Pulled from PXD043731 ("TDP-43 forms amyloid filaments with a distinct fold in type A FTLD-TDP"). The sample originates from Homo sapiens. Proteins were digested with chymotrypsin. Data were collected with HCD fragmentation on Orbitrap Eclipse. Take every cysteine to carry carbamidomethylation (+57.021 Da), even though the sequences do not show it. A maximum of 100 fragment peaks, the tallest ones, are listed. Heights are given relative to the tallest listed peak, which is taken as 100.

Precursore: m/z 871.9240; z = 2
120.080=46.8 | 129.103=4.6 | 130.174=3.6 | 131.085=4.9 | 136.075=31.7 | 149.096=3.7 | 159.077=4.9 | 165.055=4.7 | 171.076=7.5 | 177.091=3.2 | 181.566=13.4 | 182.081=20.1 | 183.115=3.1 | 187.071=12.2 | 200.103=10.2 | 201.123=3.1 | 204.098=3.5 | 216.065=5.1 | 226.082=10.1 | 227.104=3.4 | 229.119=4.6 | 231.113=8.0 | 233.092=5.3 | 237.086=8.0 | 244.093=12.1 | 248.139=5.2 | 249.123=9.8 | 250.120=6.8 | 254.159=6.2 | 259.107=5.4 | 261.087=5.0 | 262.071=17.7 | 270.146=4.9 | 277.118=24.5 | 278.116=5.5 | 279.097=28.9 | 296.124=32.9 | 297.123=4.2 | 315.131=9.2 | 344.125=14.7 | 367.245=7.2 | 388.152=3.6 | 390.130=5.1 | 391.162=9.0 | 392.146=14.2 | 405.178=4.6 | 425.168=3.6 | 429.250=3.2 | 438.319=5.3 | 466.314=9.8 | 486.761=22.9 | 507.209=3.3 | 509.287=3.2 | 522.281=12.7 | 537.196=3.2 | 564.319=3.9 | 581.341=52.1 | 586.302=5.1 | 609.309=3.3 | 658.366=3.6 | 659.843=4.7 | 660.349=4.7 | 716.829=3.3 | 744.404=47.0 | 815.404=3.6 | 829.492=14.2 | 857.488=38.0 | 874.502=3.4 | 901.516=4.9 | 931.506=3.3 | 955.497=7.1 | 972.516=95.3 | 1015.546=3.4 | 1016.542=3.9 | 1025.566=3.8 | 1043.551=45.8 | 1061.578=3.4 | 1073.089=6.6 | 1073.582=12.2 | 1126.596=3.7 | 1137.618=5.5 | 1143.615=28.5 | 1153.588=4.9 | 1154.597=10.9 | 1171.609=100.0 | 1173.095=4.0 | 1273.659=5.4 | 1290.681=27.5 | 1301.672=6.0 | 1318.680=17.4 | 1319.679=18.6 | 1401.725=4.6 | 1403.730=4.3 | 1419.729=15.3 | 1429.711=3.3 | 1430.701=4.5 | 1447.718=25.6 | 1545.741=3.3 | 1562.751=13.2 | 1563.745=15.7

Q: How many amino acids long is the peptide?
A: Length: 14 residues.

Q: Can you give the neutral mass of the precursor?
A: Mass (neutral) 1741.833 Da, computed as (m/z − 1.00728) × 2.

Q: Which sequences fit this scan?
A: RPIVDYIDAQFENY
Confidence: confident, 99%

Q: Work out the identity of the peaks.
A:
120.080 → imm F
136.075 → imm Y
159.077 → int DA-CO
182.081 → y1+
187.071 → int DA
200.103 → int AQ
201.123 → int ID-CO
226.082 → int EN-H2O
229.119 → int ID
244.093 → int EN
249.123 → int FE-CO
254.159 → b2+
259.107 → int FE-H2O
277.118 → int FE
278.116 → y2-H2O+
279.097 → y2-NH3+
296.124 → y2+
315.131 → int DAQ
367.245 → b3+
391.162 → int FEN
405.178 → int QFE
425.168 → y3+
429.250 → b7++
438.319 → a4+
466.314 → b4+
486.761 → b8++
507.209 → int DYID
522.281 → b9++
564.319 → b5-NH3+
581.341 → b5+
659.843 → b11++
660.349 → b11++ isotope
744.404 → b6+
829.492 → a7+
857.488 → b7+
955.497 → b8-NH3+
972.516 → b8+
1043.551 → b9+
1143.615 → a10+
1171.609 → b10+
1290.681 → a11+
1318.680 → b11+
1319.679 → b11+ isotope
1419.729 → a12+
1429.711 → b12-H2O+
1430.701 → b12-NH3+
1447.718 → b12+

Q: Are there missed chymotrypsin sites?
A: Yes, 2; the enzyme did not cut after Y6 and F11.